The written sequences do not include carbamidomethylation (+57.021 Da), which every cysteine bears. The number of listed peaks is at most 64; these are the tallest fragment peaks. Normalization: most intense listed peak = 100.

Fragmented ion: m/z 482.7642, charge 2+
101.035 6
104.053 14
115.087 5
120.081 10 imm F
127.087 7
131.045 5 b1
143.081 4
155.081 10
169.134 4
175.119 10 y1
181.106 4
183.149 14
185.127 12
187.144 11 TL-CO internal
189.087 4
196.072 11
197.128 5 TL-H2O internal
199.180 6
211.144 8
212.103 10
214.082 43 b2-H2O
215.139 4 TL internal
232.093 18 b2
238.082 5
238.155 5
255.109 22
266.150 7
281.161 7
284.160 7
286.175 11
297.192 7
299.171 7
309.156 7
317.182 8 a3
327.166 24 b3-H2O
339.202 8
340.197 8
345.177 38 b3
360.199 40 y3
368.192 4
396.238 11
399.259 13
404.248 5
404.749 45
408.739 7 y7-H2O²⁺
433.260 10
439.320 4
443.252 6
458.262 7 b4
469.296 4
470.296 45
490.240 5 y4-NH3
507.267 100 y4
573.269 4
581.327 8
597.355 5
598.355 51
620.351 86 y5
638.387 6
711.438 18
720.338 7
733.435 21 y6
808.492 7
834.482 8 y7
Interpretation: [Carbamyl]-STLLFGQR
Reliability: very strong, 99%
PTMs: carbamylation on the N-terminus; Molecular formula: C42H69N13O13; Precursor mass error: +0.1 ppm; Bonds covered: 6 of 7; Residues the ladder does not order: G6-Q7

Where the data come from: Derived from Homo sapiens. Sample details: material: cells; strain: 143B.TK- and its rho0 derivative (mixed); method: SILAC labelling, Q Exactive; silac mix: rho0 cells versus parental 143B.TK- cells. For digestion, trypsin was used. Dissociation method: HCD.